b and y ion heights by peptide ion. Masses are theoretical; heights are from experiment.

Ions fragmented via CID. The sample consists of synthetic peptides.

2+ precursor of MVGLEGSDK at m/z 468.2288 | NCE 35
203.600=29 [y_4^2]  231.116=22 [b_2]  288.138=2 [b_3]  401.222=4 [b_4]  402.709=2 [y_8^2]
406.193=4 [y_4]  530.264=3 [b_5]  535.236=12 [y_5]  648.320=3 [y_6]  705.341=100 [y_7]
789.345=1 [b_8]  804.410=10 [y_8]

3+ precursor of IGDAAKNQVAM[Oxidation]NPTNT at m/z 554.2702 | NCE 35
171.113=5 [b_2]  234.108=8 [y_2]  286.140=9 [b_3]  357.177=12 [b_4]  399.709=23 [b_8^2]
428.214=19 [b_5]  432.209=9 [y_4]  449.243=58 [b_9^2]  484.762=34 [b_10^2]  546.252=16 [y_5]
558.279=3 [b_11^2]  615.301=33 [b_12^2]  617.298=2 [y_11^2]  652.817=3 [y_12^2]  663.827=5 [b_13^2]
670.352=5 [b_7]  688.335=3 [y_13^2]  693.287=8 [y_6]  714.351=84 [b_14^2]  745.849=61 [y_14^2]
764.324=11 [y_7]  771.372=100 [b_15^2]  774.360=3 [y_15^2]  798.410=11 [b_8]  897.479=8 [b_9]
968.516=2 [b_10]

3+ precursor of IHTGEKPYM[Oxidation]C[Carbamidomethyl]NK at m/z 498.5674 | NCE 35
251.150=29 [b_2]  352.198=4 [b_3]  414.673=10 [y_6^2]  478.720=5 [y_7^2]  571.752=21 [y_9^2]
622.276=100 [y_10^2]  666.357=3 [b_6]  674.295=6 [b_11^2]  690.805=4 [y_11^2]  828.338=5 [y_6]

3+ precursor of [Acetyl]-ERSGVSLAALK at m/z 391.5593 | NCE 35
147.113=4 [y_1]  201.639=7 [y_4^2]  258.181=15 [y_5^2]  260.197=7 [y_2]  286.145=15 [b_5^2]
301.697=30 [y_6^2]  329.661=7 [b_6^2]  331.234=20 [y_3]  351.231=2 [y_7^2]  379.742=100 [y_8^2]
386.203=5 [b_7^2]  402.271=54 [y_4]  415.194=2 [b_3]  421.722=9 [b_8^2]  457.241=12 [b_9^2]
472.215=1 [b_4]  501.309=1 [y_10^2]  513.783=5 [b_10^2]  515.355=26 [y_5]  571.283=15 [b_5]
602.387=38 [y_6]  658.315=5 [b_6]

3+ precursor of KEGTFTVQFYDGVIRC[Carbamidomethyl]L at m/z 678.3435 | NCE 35
292.133=12 [y_2]  416.214=3 [b_4]  446.232=1 [b_8^2]  448.234=32 [y_3]  498.253=6 [y_8^2]
519.766=5 [b_9^2]  561.318=43 [y_4]  563.282=8 [b_5]  571.787=7 [y_9^2]  601.298=7 [b_10^2]
635.816=9 [y_10^2]  658.812=28 [b_11^2]  660.386=17 [y_5]  664.330=7 [b_6]  687.322=2 [b_12^2]
717.408=19 [y_6]  736.856=28 [b_13^2]  763.398=11 [b_7]  793.398=20 [b_14^2]  809.408=2 [y_13^2]
832.435=21 [y_7]  871.449=100 [b_15^2]  891.457=6 [b_8]  951.464=32 [b_16^2]  952.964=8 [y_16^2]
995.498=8 [y_8]  1038.526=5 [b_9]  1142.566=4 [y_9]  1201.589=2 [b_10]

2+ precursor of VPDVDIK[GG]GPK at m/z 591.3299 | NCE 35
197.128=1 [b_2]  301.187=5 [y_3]  312.155=5 [b_3]  411.224=2 [b_4]  493.269=3 [y_8^2]
526.251=4 [b_5]  541.796=100 [y_9^2]  543.325=7 [y_4]  639.335=1 [b_6]  656.409=5 [y_5]
771.436=12 [y_6]  870.504=6 [y_7]  881.473=3 [b_7]  938.494=1 [b_8]  985.531=10 [y_8]
1082.584=3 [y_9]

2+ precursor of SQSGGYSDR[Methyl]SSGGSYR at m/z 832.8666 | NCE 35
303.130=3 [b_3]  338.182=6 [y_2]  417.173=3 [b_5]  425.214=4 [y_3]  442.223=100 [y_8^2]
476.710=4 [b_9^2]  482.236=8 [y_4]  499.736=6 [y_9^2]  539.257=7 [y_5]  563.742=6 [b_11^2]
580.236=3 [b_6]  592.252=2 [b_12^2]  626.289=23 [y_6]  653.295=3 [y_12^2]  664.279=3 [b_14^2]
667.268=2 [b_7]  681.805=14 [y_13^2]  713.321=55 [y_7]  725.321=15 [y_14^2]  745.811=2 [b_15^2]
782.295=15 [b_8]  789.351=10 [y_15^2]  883.438=42 [y_8]  952.412=15 [b_9]  998.465=2 [y_9]
1039.444=3 [b_10]  1126.476=6 [b_11]  1183.497=5 [b_12]  1240.519=4 [b_13]  1327.551=6 [b_14]
1490.614=18 [b_15]

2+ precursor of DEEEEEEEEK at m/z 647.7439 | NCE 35
245.077=33 [b_2]  276.155=14 [y_2]  374.119=21 [b_3]  396.667=3 [y_6^2]  405.198=16 [y_3]
503.162=31 [b_4]  525.709=11 [y_8^2]  534.241=36 [y_4]  590.230=13 [y_9^2]  632.205=29 [b_5]
663.283=48 [y_5]  761.247=18 [b_6]  792.326=81 [y_6]  890.290=18 [b_7]  921.368=76 [y_7]
1019.332=16 [b_8]  1050.411=100 [y_8]  1148.375=18 [b_9]  1179.453=2 [y_9]

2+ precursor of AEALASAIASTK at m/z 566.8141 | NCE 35
201.087=23 [b_2]  248.160=5 [y_2]  272.124=36 [b_3]  335.193=43 [y_3]  339.195=1 [y_7^2]
385.208=29 [b_4]  406.230=29 [y_4]  456.245=32 [b_5]  466.774=10 [y_10^2]  519.314=24 [y_5]
531.295=2 [y_11^2]  543.277=13 [b_6]  590.351=24 [y_6]  614.314=14 [b_7]  677.383=79 [y_7]
727.398=19 [b_8]  748.420=100 [y_8]  798.436=36 [b_9]  861.504=28 [y_9]  885.468=6 [b_10]
932.541=54 [y_10]

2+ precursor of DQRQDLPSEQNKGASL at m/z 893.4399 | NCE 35
400.194=4 [b_3]  475.287=7 [y_5]  528.253=40 [b_4]  572.304=2 [y_11^2]  589.330=7 [y_6]
643.279=69 [b_5]  656.300=2 [b_11^2]  717.389=7 [y_7]  720.347=2 [b_12^2]  748.858=10 [b_13^2]
756.363=95 [b_6]  771.897=7 [y_14^2]  784.377=16 [b_14^2]  827.893=42 [b_15^2]  835.926=100 [y_15^2]
846.432=4 [y_8]  853.416=8 [b_7]  933.464=4 [y_9]  940.448=7 [b_8]  1030.516=65 [y_10]
1069.491=25 [b_9]  1143.600=49 [y_11]  1197.549=20 [b_10]  1258.627=3 [y_12]  1311.592=13 [b_11]
1386.686=1 [y_13]  1439.687=5 [b_12]

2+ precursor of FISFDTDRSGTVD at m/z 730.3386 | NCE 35
233.113=19 [y_2]  261.160=15 [b_2]  334.161=1 [y_3]  348.192=9 [b_3]  391.182=2 [y_4]
478.214=7 [y_5]  483.212=2 [y_9^2]  495.260=2 [b_4]  535.251=1 [b_9^2]  556.746=3 [y_10^2]
563.762=1 [b_10^2]  600.262=37 [y_11^2]  610.287=14 [b_5]  614.286=30 [b_11^2]  634.315=12 [y_6]
656.804=32 [y_12^2]  663.820=66 [b_12^2]  711.335=6 [b_6]  749.342=11 [y_7]  826.362=6 [b_7]
850.390=19 [y_8]  965.417=31 [y_9]  982.463=20 [b_8]  1069.495=13 [b_9]  1112.485=22 [y_10]
1126.516=10 [b_10]  1199.517=100 [y_11]  1227.564=29 [b_11]  1312.602=7 [y_12]